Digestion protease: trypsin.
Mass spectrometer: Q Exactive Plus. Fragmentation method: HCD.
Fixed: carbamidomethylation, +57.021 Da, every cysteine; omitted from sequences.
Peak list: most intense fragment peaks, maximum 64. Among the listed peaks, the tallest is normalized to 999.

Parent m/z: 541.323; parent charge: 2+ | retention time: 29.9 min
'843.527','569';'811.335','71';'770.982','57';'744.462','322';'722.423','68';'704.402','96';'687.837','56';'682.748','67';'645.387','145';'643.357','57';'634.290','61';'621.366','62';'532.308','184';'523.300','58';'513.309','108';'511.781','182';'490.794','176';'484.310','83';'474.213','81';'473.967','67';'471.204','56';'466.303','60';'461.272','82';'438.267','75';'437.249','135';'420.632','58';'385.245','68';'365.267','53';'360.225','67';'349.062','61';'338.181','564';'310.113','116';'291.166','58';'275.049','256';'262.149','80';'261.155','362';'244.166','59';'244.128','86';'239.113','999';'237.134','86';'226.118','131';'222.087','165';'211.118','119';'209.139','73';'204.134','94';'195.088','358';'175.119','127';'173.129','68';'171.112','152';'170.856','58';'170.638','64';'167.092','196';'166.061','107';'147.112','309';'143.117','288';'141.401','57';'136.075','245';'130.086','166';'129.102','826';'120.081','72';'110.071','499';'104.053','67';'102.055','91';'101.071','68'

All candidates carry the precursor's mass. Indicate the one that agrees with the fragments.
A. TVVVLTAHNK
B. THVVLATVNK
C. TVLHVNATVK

The answer is B. Matched fragment ions of the b and y series: 3 for A, 14 for B and 3 for C.

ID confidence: very strong
Matched peaks:
110.071 → H immonium
129.102 → y1-H2O
130.086 → y1-NH3
147.112 → y1
209.139 → internal HV-CO
211.118 → a2
237.134 → internal HV
239.113 → b2
244.128 → y2-NH3
261.155 → y2
338.181 → b3
360.225 → y3
385.245 → internal VLAT
437.249 → b4
461.272 → y4
490.794 → y9^2+
532.308 → y5
621.366 → b6
645.387 → y6
704.402 → b7-H2O
722.423 → b7
744.462 → y7
843.527 → y8